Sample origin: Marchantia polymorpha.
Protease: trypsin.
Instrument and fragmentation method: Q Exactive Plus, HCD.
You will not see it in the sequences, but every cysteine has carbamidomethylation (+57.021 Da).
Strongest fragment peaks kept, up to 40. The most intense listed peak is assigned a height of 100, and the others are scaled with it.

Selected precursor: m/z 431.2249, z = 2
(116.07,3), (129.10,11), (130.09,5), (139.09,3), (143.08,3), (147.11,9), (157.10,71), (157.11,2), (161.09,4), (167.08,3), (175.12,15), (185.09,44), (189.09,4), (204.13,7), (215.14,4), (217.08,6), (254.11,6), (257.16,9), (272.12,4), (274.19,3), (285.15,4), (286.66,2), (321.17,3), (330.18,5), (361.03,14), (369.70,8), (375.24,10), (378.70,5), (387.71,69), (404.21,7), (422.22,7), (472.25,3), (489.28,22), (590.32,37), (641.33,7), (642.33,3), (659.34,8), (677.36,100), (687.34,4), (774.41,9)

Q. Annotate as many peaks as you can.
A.
- y1, 175.12
- y2, 274.19
- y3, 375.24
- y4, 489.28
- y5, 590.32
- y6, 677.36
- y7, 774.41
- y7(2+), 387.71
- b2, 185.09
- b3, 272.12
- y2-17, 257.16
- y4-17, 472.25
- y5-18(2+), 286.66
- y6-18, 659.34
- y6-18(2+), 330.18
- y7-18(2+), 378.70
- b2-18, 167.08
- b3-18, 254.11
- a2, 157.10
- p-18(2+), 422.22
- internal ST-28, 161.09
- internal ST, 189.09

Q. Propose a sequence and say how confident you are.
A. SPSTNTVR
Match confidence: 99%